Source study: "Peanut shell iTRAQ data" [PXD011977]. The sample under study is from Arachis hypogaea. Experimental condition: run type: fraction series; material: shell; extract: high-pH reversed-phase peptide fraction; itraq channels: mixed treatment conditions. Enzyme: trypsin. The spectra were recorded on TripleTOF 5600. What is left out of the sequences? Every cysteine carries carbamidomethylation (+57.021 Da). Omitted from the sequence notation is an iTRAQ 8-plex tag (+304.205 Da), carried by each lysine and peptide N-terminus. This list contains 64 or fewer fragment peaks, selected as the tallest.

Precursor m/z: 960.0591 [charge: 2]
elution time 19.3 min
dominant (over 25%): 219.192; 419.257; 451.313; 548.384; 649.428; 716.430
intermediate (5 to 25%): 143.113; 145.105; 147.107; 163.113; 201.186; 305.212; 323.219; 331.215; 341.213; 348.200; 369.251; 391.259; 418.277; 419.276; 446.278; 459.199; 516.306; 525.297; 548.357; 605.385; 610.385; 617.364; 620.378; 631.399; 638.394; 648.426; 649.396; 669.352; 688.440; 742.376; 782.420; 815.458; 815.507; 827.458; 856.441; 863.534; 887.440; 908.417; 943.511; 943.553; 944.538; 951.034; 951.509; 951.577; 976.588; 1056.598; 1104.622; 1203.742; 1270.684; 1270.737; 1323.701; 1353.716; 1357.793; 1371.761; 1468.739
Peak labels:
305.212,intact tag
391.259,a_1
419.257,b_1
451.313,y_1
516.306,b_2
548.384,y_2
617.364,b_3
631.399,y_3-H2O
638.394,int. PTVVQI
649.428,y_3
688.440,a_4
716.430,b_4
815.507,b_5
863.534,y_5
943.553,b_6
951.034,prec-H2O^2+
951.577,prec-NH3^2+
976.588,y_6
1056.598,b_7
1104.622,y_7
1203.742,y_8
1270.737,b_9
1353.716,b_10-H2O
1371.761,b_10
Peptide call: NPTVVQIVDTPK
Certainty: 99%
Runners-up: none close
Modifications: only the fixed ones; Calculated mass: 1918.1349 Da; Bonds covered: 10 of 11; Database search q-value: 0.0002; Order not fixed by the main ion series: V8-D9